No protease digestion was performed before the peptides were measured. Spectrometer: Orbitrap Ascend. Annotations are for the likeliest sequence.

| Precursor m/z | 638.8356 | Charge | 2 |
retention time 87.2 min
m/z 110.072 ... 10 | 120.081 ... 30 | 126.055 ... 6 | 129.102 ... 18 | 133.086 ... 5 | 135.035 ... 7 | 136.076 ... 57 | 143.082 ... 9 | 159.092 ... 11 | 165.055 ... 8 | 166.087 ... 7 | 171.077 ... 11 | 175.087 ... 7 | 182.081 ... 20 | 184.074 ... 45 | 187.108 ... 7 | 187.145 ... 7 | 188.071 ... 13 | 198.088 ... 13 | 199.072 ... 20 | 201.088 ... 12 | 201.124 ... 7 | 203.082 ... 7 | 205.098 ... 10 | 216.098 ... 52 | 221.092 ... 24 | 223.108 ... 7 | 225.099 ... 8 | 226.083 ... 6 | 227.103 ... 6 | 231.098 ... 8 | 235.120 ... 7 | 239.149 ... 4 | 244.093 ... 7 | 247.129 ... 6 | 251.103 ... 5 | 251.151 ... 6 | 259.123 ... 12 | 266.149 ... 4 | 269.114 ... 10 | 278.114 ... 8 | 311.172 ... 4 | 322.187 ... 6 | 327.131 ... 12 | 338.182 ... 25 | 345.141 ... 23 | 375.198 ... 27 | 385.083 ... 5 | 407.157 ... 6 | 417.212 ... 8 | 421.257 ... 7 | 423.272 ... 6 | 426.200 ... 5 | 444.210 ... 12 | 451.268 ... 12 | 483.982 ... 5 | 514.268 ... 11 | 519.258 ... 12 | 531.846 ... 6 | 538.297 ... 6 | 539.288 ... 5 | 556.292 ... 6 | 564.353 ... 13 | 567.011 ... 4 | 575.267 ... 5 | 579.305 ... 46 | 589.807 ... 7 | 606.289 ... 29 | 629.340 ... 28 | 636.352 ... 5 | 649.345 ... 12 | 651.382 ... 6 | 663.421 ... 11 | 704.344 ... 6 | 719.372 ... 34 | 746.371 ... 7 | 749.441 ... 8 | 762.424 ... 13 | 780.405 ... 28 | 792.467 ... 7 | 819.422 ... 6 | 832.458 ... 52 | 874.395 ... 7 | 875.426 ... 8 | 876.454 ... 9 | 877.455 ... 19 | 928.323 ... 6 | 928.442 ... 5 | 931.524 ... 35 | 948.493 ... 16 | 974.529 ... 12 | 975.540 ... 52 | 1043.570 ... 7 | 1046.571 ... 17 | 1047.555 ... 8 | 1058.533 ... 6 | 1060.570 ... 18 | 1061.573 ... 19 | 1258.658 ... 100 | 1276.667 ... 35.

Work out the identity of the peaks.
166.087: y1; 322.187: y2; 421.257: y3; 649.345: y5; 762.424: y6; 877.455: y7; 948.493: y8; 1061.573: y9; 216.098: b2; 556.292: b10 2+; 1043.570: y9-H2O; 198.088: b2-H2O; 199.072: b2-NH3; 311.172: b3-H2O; 1276.667: precursor; 120.081: F immonium

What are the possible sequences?
QSLADLNNVRF [very high]
Another precursor seems to contribute: NTEVLLSHLSY, 2+, precursor 638.33. Ions: 182.081: y1; 269.114: y2; 345.141: b3; 444.210: b4; 519.258: y4; 606.289: y5; 719.372: y6; 832.458: y7; 931.524: y8; 1060.570: y9